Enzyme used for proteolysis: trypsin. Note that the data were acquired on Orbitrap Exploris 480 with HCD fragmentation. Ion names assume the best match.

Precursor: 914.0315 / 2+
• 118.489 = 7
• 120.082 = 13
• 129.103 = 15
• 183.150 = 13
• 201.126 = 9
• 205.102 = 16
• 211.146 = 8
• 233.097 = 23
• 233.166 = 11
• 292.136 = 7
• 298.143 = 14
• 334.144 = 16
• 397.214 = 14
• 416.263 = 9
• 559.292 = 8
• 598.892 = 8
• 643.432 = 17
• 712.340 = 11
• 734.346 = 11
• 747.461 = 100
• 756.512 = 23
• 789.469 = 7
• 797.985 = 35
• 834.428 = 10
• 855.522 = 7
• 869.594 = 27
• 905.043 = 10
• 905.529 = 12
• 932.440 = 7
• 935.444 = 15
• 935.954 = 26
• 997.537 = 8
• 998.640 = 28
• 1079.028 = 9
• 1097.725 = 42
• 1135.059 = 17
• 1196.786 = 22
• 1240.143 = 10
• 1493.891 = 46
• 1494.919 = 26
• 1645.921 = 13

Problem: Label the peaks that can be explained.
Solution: 416.26 (y4) | 643.43 (y6) | 756.51 (y7) | 869.59 (y8) | 998.64 (y9) | 1196.79 (y11) | 598.89 (y11++) | 747.46 (y14++) | 797.99 (y15++) | 233.10 (b2) | 334.14 (b3) | 789.47 (y15-NH3++) | 712.34 (b7-H2O) | 205.10 (a2) | 298.14 (internal PAE)

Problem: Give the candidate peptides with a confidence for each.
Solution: TMTPAEVVEIIKVAGLR, 0.99

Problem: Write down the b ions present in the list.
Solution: b2 and b3.